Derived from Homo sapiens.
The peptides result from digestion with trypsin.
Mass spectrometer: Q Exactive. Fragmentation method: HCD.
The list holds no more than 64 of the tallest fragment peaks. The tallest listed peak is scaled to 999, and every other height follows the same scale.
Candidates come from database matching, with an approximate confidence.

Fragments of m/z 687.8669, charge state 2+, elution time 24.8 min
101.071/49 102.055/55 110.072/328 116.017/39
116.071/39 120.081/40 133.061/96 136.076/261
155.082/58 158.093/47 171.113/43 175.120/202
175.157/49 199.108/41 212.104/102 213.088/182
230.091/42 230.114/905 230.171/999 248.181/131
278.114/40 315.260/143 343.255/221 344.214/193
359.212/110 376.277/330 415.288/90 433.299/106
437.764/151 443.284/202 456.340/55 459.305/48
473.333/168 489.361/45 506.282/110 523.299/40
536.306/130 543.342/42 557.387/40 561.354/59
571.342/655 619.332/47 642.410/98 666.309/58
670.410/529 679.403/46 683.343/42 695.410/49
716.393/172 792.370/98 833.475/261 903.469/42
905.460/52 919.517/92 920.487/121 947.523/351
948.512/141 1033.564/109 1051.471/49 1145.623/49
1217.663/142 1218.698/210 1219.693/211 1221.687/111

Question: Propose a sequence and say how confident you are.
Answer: [+229.1629]-NVQVYNPTPN
P(correct): 0.99
Alternative assignments: none

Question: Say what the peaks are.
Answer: 133.061 y1 | 230.114 y2 | 344.214 b1 | 443.284 b2 | 571.342 b3 | 670.410 b4 | 833.475 b5 | 947.523 b6 | 1145.623 b8 | 212.104 y2-18 | 213.088 y2-17 | 415.288 a2 | 543.342 a3 | 919.517 a6 | 101.071 imm. Q | 136.076 imm. Y | 230.171 cleaved tag